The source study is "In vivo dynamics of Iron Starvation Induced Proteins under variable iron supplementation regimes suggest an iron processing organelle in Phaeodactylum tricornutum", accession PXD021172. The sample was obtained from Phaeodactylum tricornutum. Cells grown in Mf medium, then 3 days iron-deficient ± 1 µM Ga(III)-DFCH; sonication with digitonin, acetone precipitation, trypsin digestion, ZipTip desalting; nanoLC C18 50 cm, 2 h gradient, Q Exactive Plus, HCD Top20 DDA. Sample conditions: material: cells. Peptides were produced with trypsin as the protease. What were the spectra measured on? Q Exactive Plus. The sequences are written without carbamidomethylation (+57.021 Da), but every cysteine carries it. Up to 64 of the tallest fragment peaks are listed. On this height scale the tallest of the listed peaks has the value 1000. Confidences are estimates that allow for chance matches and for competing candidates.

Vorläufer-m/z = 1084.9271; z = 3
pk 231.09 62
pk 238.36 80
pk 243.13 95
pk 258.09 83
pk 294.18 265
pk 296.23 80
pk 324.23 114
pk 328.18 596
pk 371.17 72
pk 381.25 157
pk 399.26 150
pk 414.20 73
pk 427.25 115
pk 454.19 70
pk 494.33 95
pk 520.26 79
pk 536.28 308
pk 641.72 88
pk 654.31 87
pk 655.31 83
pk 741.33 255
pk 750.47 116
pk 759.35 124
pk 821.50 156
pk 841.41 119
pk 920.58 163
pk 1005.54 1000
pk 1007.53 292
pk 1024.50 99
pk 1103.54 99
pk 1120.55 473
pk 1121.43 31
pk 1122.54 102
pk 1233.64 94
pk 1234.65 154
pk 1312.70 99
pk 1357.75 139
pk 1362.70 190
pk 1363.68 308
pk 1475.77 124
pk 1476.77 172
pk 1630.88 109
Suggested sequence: LVDVPLIGIPTTDGSLSVLEIDPSTAINQFK (90%)
Modifications: none
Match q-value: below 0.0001
Protein's organism: Phaeodactylum tricornutum
Ion assignments: 243.13 = internal LE | 294.18 = y2 | 324.23 = internal PLI | 328.18 = b3 | 381.25 = internal PLIG | 399.26 = a4 | 427.25 = b4 | 494.33 = internal PLIGI | 536.28 = y4 | 750.47 = b7 | 920.58 = b9 | 1005.54 = y9 | 1103.54 = y10-NH3 | 1120.55 = y10 | 1233.64 = y11 | 1362.70 = y12 | 1475.77 = y13 | 1476.77 = y13 iso1